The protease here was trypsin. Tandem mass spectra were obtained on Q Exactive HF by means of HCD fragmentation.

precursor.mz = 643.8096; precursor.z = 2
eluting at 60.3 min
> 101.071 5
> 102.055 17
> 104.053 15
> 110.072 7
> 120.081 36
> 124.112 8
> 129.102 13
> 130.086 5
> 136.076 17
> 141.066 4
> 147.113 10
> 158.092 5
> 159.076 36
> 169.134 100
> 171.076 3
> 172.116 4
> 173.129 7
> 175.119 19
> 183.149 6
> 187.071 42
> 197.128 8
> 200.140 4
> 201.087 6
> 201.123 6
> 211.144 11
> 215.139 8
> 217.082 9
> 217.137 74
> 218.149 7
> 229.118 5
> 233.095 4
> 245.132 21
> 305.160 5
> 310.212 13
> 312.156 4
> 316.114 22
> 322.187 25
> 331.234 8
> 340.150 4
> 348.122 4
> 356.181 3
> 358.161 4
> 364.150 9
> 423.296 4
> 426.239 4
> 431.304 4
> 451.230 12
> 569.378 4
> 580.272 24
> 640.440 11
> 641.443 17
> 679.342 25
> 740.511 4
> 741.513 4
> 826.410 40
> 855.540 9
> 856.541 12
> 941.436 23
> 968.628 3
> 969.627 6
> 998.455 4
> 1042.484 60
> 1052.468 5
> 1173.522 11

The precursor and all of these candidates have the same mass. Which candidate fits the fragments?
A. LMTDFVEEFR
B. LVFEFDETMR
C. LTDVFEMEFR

Candidate A: LMTDFVEEFR. Ion types: b and y; matched: 10 for A, 2 for B and 5 for C.

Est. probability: 99%
Peak assignments:
a2	217.14
y8	1042.48
y6	826.41
imm F	120.08
y2	322.19
y5	679.34
y4	580.27
y7	941.44
b2	245.13
y1	175.12
imm E	102.06
imm M	104.05
y3	451.23
y9	1173.52
internal TDF	364.15
internal TD	217.08
internal VE-CO	201.12
y1-NH3	158.09
y2-NH3	305.16
internal VE	229.12
internal VEE-H2O	340.15
internal MTD	348.12
internal VEE	358.16
internal MT	233.10